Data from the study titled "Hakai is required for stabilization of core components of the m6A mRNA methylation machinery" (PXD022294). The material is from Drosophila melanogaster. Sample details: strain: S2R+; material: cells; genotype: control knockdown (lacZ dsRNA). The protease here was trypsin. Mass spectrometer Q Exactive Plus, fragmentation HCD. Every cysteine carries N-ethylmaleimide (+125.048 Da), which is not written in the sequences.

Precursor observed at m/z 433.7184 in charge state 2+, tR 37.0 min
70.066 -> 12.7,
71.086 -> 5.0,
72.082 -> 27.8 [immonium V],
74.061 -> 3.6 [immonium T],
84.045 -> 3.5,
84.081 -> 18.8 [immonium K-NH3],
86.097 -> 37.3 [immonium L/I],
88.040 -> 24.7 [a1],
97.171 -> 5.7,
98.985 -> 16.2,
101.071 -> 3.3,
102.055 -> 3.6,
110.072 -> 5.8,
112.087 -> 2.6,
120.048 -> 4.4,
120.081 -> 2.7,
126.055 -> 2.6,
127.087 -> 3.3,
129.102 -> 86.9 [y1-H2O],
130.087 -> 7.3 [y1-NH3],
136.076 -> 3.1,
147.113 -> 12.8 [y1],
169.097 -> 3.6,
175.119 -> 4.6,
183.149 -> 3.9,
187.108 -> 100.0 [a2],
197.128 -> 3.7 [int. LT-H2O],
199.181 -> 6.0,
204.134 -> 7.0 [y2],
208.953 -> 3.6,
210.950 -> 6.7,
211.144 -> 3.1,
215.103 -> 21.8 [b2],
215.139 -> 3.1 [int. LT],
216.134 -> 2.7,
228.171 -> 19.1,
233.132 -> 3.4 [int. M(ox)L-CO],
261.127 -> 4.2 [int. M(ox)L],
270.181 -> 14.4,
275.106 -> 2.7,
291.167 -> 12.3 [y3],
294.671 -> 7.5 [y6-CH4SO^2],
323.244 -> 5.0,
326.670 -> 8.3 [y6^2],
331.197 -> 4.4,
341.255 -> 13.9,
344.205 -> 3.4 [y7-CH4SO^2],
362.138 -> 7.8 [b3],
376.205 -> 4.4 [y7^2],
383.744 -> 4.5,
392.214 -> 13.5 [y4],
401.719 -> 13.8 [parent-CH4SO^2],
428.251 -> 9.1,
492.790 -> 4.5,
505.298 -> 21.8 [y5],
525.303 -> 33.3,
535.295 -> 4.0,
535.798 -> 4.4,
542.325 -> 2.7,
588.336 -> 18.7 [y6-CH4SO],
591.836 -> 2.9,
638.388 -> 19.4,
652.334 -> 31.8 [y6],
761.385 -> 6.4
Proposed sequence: DVM(ox)LTSGK (confidence 99%)
Molecular formula: C35H63N9O14S
Explained intensity: 66%
Backbone bonds with an ion: 7 of 7
Observed mass: 865.422 Da
Probable co-eluting peptide: VKLPPPSK/2 at m/z 433.28, with 228.17: b2, 331.20: y3, 341.26: b3, 428.25: y4, 525.30: y5, 638.39: y6